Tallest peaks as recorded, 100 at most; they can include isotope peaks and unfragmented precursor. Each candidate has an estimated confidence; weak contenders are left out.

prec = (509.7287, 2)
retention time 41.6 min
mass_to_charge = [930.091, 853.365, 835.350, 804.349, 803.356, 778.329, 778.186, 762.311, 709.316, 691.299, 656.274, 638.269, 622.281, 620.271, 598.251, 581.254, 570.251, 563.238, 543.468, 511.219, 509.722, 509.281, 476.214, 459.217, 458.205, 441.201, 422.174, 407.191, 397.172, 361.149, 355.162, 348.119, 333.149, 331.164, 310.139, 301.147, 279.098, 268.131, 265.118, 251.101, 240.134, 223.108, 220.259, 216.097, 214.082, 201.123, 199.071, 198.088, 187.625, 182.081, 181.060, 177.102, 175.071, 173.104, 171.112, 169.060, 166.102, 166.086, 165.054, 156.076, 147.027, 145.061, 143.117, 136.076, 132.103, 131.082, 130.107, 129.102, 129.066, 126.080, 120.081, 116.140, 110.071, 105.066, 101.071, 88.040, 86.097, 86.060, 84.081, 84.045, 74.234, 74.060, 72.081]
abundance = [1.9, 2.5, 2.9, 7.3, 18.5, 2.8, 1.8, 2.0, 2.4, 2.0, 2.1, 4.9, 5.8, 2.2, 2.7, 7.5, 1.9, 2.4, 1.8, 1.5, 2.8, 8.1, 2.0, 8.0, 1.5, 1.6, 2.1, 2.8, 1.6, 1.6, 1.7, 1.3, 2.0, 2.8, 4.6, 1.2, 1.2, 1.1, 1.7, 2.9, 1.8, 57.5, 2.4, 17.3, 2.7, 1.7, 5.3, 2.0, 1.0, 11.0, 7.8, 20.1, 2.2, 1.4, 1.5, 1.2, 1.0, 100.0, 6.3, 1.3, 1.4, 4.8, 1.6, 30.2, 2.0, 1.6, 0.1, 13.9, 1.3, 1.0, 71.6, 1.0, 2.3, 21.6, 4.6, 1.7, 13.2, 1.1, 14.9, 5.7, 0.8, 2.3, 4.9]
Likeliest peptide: SQKDYSSGF
Confidence in the match: confident
Mods: none | Elemental formula: C44H63N11O17 | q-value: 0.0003 | Protein match: Src substrate cortactin (CTTN, Q14247) | Protein positions: 150-158
Assignments:
84.045: imm Q-NH3
84.081: imm K-NH3
88.040: imm D
101.071: imm Q
120.081: imm F
136.076: imm Y
145.061: int SG
166.086: y1
175.071: int SS
198.088: b2-H2O
199.071: b2-NH3
216.097: b2
223.108: y2
251.101: int YS
279.098: int DY
310.139: y3
355.162: b6^2
397.172: y4
407.191: int KDY
459.217: b4
622.281: b5
691.299: b6-H2O
709.316: b6
778.329: b7-H2O
803.356: y7
835.350: b8-H2O
853.365: b8

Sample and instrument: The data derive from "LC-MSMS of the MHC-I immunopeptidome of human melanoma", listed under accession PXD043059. The sample was prepared from Homo sapiens. No enzymatic digestion preceded the measurement of these peptides. MS/MS acquired on orbitrap.